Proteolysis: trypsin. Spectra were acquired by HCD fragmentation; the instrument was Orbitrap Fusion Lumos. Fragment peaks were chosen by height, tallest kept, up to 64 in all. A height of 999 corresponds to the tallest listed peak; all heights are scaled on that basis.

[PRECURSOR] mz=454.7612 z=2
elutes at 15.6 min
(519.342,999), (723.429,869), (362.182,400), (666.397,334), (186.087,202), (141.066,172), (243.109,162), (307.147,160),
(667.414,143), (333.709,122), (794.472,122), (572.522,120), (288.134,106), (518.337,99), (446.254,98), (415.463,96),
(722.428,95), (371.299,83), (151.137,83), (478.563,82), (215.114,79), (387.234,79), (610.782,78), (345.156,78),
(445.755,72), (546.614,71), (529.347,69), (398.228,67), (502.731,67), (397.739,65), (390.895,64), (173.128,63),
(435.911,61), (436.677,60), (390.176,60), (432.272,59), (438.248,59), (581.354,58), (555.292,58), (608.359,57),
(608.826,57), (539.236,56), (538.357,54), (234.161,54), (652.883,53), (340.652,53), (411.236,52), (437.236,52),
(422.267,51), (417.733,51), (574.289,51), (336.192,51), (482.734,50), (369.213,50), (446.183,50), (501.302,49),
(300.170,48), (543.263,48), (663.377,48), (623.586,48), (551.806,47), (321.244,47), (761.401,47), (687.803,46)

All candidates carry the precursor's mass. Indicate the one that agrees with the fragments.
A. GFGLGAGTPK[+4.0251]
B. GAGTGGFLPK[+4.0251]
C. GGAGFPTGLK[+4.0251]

GGAGFPTGLK[+4.0251], candidate C.

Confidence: very high
Assigned peaks: 151.137 = y1 | 186.087 = b3 | 215.114 = a4 | 243.109 = b4 | 321.244 = y3 | 333.709 = y6(2+) | 362.182 = a5 | 369.213 = int. PTGL | 390.176 = b5 | 397.739 = y8(2+) | 417.733 = y9-17(2+) | 445.755 = p-18(2+) | 519.342 = y5 | 723.429 = y7 | 794.472 = y8